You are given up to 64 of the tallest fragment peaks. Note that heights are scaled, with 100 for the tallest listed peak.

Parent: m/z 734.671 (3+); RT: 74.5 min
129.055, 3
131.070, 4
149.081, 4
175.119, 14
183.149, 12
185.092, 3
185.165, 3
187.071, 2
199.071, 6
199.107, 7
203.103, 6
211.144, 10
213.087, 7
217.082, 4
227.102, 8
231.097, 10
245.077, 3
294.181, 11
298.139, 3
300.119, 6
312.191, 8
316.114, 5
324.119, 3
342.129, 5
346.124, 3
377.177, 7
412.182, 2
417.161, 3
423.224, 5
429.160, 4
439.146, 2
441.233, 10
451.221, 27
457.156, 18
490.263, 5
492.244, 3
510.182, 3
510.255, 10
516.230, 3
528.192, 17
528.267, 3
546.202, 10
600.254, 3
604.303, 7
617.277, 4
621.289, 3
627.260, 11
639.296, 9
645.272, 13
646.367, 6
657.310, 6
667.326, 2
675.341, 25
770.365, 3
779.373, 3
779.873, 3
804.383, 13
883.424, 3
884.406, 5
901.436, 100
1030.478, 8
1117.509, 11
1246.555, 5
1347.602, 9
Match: ETEDAVPLTESEPEANLSDR
Reliability: confident
Modified residues: none
Molecular formula: C90H144N24O40
Monoisotopic mass: 2200.9972 Da
Intensity explained: 85%
Bonds covered: 14 of 19
Fragment matches: [(175.119, "y1"), (183.149, "int(PL-CO)"), (187.071, "int(DA)"), (199.071, "int(ES-H2O)"), (199.107, "int(EP-CO)"), (203.103, "a2"), (211.144, "int(PL)"), (213.087, "b2-H2O"), (217.082, "int(ES)"), (227.102, "int(EP)"), (231.097, "b2"), (245.077, "int(ED)"), (294.181, "int(PLT-H2O)"), (298.139, "int(PEA)"), (312.191, "int(PLT)"), (316.114, "int(EDA)"), (342.129, "b3-H2O"), (346.124, "int(TED)"), (377.177, "y3"), (412.182, "int(PEAN)"), (417.161, "int(TEDA)"), (441.233, "int(PLTE)"), (451.221, "y8++"), (457.156, "b4-H2O"), (490.263, "y4"), (528.192, "b5-H2O"), (528.267, "int(PLTES)"), (546.202, "b5"), (604.303, "y5"), (617.277, "a6"), (627.260, "b6-H2O"), (645.272, "b6"), (657.310, "int(PLTESE)"), (675.341, "y6"), (770.365, "y14-H2O++"), (779.373, "y14++"), (779.873, "y14++ 13C"), (804.383, "y7"), (883.424, "y8-H2O"), (884.406, "y8-NH3"), (901.436, "y8"), (1030.478, "y9"), (1117.509, "y10"), (1246.555, "y11"), (1347.602, "y12")]

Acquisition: The sample material stems from Marchantia polymorpha. Digestion enzyme: trypsin. MS/MS on Orbitrap Exploris 480, fragmentation by HCD.